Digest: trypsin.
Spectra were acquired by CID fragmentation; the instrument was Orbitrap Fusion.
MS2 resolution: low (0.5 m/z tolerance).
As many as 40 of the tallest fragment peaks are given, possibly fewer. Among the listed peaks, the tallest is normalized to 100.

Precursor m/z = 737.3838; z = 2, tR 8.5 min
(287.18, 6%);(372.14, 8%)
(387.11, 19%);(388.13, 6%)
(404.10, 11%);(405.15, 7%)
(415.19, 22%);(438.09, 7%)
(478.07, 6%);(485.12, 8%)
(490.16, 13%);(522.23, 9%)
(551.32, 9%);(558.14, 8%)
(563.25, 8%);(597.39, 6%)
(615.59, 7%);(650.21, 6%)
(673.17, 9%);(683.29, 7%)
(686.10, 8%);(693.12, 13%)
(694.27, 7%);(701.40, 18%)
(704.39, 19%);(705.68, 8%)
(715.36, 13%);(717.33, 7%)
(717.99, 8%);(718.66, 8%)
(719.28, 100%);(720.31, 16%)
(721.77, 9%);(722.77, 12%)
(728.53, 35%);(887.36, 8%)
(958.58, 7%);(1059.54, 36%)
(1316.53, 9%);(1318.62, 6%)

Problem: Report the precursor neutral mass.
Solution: 1472.753 Da, from (m/z − 1.00728) × 2.

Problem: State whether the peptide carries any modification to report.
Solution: Yes: a TMT 6/10/11-plex tag on the N-terminus and acetylation on K11.

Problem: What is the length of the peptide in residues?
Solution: Its length is 12 residues.

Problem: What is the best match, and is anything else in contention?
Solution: {"[TMT6plex]-GQPSSSNAGNK[Acetyl]R": "99%"}

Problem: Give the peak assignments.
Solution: 701.40 y6; 438.09 y8(2+); 1059.54 y10; 287.18 b1; 415.19 b2; 887.36 b7; 958.58 b8; 683.29 y6-H2O; 387.11 a2; 728.53 p-H2O(2+)

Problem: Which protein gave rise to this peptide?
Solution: Rac GTPase-activating protein 1 (RACGAP1, Q9H0H5), residues 131 to 142.

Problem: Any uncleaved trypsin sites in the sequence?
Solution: None.

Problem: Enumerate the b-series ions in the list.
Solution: b1, b2, b7 and b8.

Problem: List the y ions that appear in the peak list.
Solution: y6, y8 and y10.